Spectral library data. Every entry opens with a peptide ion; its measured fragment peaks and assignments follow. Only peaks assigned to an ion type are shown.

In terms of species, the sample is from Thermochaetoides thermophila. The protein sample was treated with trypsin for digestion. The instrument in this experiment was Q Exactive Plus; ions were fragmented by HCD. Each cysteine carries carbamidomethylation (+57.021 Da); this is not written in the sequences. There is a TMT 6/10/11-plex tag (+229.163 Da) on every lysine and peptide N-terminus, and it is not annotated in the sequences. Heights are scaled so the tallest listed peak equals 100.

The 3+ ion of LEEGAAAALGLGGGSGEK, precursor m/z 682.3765
    143.12(4%) [LG-CO internal]
    157.13(3%) [AL-CO internal]
    171.11(5%) [LG internal]
    185.13(3%) [AL internal]
    228.13(4%) [GLG internal]
    230.17(18%) [whole tag]
    242.15(7%) [ALG internal]
    325.19(4%) [y4++]
    344.69(3%) [y5-H2O++]
    376.27(31%) [y1]
    401.72(6%) [y7-H2O++]
    472.30(3%) [b2]
    505.32(13%) [y2]
    562.34(39%) [y3]
    649.37(22%) [y4]
    658.36(9%) [b4]
    676.38(3%) [p-H2O+++]
    701.40(3%) [a5]
    706.39(30%) [y5]
    711.39(3%) [b5-H2O]
    729.40(36%) [b5]
    745.40(3%) [y6-H2O]
    763.41(42%) [y6]
    782.43(3%) [b6-H2O]
    800.43(56%) [b6]
    820.43(100%) [y7]
    871.47(53%) [b7]
    933.52(11%) [y8]
    942.51(90%) [b8]
    972.53(3%) [y9-H2O]
    990.54(29%) [y9]
    1055.59(16%) [b9]
    1103.62(7%) [y10]
    1112.61(34%) [b10]
    1225.69(3%) [b11]
Probability correct: 99%

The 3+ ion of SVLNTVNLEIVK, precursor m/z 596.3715
    200.14(11%) [LN-CO internal]
    214.12(6%) [VN internal]
    215.14(5%) [LE-CO internal]
    228.13(12%) [LN internal]
    230.17(16%) [whole tag]
    243.13(7%) [LE internal]
    315.17(3%) [NTV internal]
    357.18(10%) [NLE internal]
    376.27(81%) [y1]
    416.27(14%) [b2]
    475.34(100%) [y2]
    529.35(25%) [b3]
    588.43(75%) [y3]
    643.40(49%) [b4]
    699.46(8%) [y4-H2O]
    716.45(10%) [a5]
    717.47(57%) [y4]
    726.43(32%) [b5-H2O]
    744.44(82%) [b5]
    815.52(5%) [a6]
    825.50(7%) [b6-H2O]
    830.55(15%) [y5]
    843.51(35%) [b6]
    927.57(4%) [y6-NH3]
    944.60(34%) [y6]
    957.55(49%) [b7]
    1070.64(4%) [b8]
    1182.66(5%) [b9-NH3]
    1199.68(10%) [b9]
Probability correct: 99%

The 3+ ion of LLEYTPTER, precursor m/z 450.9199
    102.05(3%) [imm. E]
    112.09(1%) [imm. R-NH3]
    136.08(48%) [imm. Y]
    158.09(2%) [y1-NH3]
    171.11(3%) [TP-CO internal]
    175.12(17%) [y1]
    181.10(3%) [TP-H2O internal]
    199.11(3%) [TP internal]
    230.17(10%) [whole tag]
    231.10(2%) [TE internal]
    237.12(2%) [YT-CO internal]
    251.63(18%) [y4++]
    265.12(2%) [YT internal]
    287.13(2%) [y2-NH3]
    304.16(4%) [y2]
    315.26(6%) [a1]
    343.25(26%) [b1]
    387.20(1%) [y3-H2O]
    388.18(3%) [y3-NH3]
    405.21(21%) [y3]
    428.34(4%) [a2]
    444.92(1%) [p-H2O+++]
    456.34(31%) [b2]
    484.25(6%) [y4-H2O]
    485.23(7%) [y4-NH3]
    502.26(87%) [y4]
    557.38(13%) [a3]
    585.29(2%) [y5-H2O]
    585.38(100%) [b3]
    603.31(8%) [y5]
    720.45(12%) [a4]
    748.36(3%) [y6-H2O]
    748.44(33%) [b4]
    766.37(4%) [y6]
    821.50(1%) [a5]
    831.48(1%) [b5-H2O]
    849.49(3%) [b5]
Probability correct: 99%

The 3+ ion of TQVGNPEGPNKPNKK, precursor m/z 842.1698
    230.17(69%) [whole tag]
    331.22(21%) [b1]
    376.27(11%) [y1]
    459.27(22%) [b2]
    472.82(13%) [y4++]
    530.35(14%) [a3]
    558.34(19%) [b3]
    615.37(10%) [b4]
    651.45(12%) [y5++]
    701.41(13%) [a5]
    729.41(42%) [b5]
    756.99(20%) [y7++]
    785.51(91%) [y8++]
    790.94(28%) [b11++]
    791.44(30%) [b11++ 13C]
    836.16(25%) [p-H2O+++]
    836.50(100%) [p-NH3+++]
    898.55(66%) [y10++]
    944.62(51%) [y4]
    984.08(31%) [y12++]
    1012.53(13%) [b8]
    1033.61(22%) [y13++]
    1075.11(9%) [b14++]
    1089.14(8%) [y14-NH3++]
    1097.64(9%) [y14++]
    1098.14(15%) [y14++ 13C]
Probability correct: 99%

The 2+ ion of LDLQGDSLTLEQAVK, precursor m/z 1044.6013
    230.17(71%) [whole tag]
    315.26(16%) [a1]
    343.25(24%) [b1]
    376.27(84%) [y1]
    430.29(7%) [a2]
    458.28(100%) [b2]
    475.34(35%) [y2]
    543.37(7%) [a3]
    546.38(33%) [y3]
    571.36(31%) [b3]
    657.41(8%) [y4-NH3]
    671.43(10%) [a4]
    674.44(37%) [y4]
    699.42(42%) [b4]
    756.44(12%) [b5]
    785.47(4%) [y5-H2O]
    803.48(25%) [y5]
    854.45(4%) [b6-NH3]
    871.47(78%) [b6]
    916.57(20%) [y6]
    930.51(3%) [a7]
    940.50(4%) [b7-H2O]
    958.50(25%) [b7]
    1017.61(26%) [y7]
    1035.60(26%) [p-H2O++]
    1036.09(48%) [p-NH3++]
    1053.57(7%) [b8-H2O]
    1071.59(19%) [b8]
    1130.70(8%) [y8]
    1154.62(11%) [b9-H2O]
    1172.63(21%) [b9]
    1217.73(37%) [y9]
    1267.70(7%) [b10-H2O]
    1285.72(11%) [b10]
    1332.76(4%) [y10]
    1389.78(23%) [y11]
    1414.76(17%) [b11]
    1500.82(4%) [y12-NH3]
    1517.84(7%) [y12]
    1542.82(9%) [b12]
    1613.86(7%) [b13]
Probability correct: 99%

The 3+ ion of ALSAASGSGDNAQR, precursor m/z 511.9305
    141.07(6%) [SA-H2O internal]
    145.06(9%) [SG internal]
    158.09(5%) [y1-NH3]
    159.08(5%) [SA internal]
    175.12(20%) [y1]
    230.17(22%) [whole tag]
    286.15(6%) [y2-NH3]
    301.21(7%) [b1]
    303.18(9%) [y2]
    374.21(8%) [y3]
    393.68(5%) [y8-H2O++]
    414.29(14%) [b2]
    473.33(4%) [a3]
    483.31(23%) [b3-H2O]
    488.26(32%) [y4]
    501.32(45%) [b3]
    544.36(12%) [a4]
    554.35(14%) [b4-H2O]
    572.36(100%) [b4]
    603.29(22%) [y5]
    615.41(5%) [a5]
    643.40(54%) [b5]
    660.31(46%) [y6]
    747.34(34%) [y7]
    786.35(7%) [y8-H2O]
    787.45(9%) [b7]
    804.36(37%) [y8]
    873.38(11%) [y9-H2O]
    891.39(31%) [y9]
Probability correct: 99%